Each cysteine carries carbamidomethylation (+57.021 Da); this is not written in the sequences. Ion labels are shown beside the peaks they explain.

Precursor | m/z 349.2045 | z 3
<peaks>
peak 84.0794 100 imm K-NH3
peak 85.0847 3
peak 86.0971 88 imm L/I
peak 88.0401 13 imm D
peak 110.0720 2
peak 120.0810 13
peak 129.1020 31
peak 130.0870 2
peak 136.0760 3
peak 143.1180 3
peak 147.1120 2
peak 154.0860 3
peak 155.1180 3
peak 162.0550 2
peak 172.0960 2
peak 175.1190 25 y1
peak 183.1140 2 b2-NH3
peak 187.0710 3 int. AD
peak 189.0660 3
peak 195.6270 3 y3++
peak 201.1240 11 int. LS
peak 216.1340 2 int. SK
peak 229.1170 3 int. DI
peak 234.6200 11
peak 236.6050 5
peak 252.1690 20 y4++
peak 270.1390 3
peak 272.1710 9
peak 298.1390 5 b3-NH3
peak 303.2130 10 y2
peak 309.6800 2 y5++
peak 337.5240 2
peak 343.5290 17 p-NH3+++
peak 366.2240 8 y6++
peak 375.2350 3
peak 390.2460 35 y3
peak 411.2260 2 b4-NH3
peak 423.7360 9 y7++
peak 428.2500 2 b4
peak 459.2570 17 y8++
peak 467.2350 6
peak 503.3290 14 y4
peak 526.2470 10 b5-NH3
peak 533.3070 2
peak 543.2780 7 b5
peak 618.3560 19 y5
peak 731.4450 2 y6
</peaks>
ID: KADIDLSKR
ID confidence: 99%
Could also be: none
Molecular formula: C44H80N14O15; Theoretical neutral mass: 1044.5928 Da; Protein: Small ribosomal subunit protein uS13 (rps18.L, Q6NTT2); Protein positions: 47-55; Observed mass: 1044.592 Da; Residues the ladder does not order: none

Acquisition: Species sampled: Xenopus laevis. Protein cleavage by trypsin. Run on Q Exactive.